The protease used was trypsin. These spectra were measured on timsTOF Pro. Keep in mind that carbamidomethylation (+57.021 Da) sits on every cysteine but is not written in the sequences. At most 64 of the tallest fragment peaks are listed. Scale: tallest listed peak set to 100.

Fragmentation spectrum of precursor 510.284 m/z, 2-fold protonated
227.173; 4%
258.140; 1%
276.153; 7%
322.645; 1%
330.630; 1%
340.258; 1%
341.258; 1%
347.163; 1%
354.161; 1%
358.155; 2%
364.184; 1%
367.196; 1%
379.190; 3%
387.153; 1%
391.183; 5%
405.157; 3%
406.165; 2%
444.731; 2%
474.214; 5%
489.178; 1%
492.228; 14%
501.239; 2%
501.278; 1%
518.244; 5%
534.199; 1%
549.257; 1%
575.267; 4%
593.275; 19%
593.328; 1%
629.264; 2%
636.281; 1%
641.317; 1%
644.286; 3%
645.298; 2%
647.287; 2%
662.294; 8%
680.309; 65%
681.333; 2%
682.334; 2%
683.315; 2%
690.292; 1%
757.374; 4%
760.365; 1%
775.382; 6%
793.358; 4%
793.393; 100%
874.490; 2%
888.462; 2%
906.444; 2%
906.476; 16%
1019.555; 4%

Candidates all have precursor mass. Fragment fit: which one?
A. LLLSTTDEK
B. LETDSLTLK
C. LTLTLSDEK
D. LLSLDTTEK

(A)
The counts of b and y ions that match are 9 for A, 2 for B, 3 for C and 5 for D.

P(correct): 99%
Ion assignments: y7 at 793.393; y6 at 680.309; y5 at 593.275; y8 at 906.476; y4 at 492.228; y6-H2O at 662.294; y2 at 276.153; y7-H2O at 775.382; y3 at 391.183; y4-H2O at 474.214; b2 at 227.173; prec at 1019.555; y5-H2O at 575.267; y8-H2O^2 at 444.731; y8-H2O at 888.462; prec-H2O^2 at 501.278; b3 at 340.258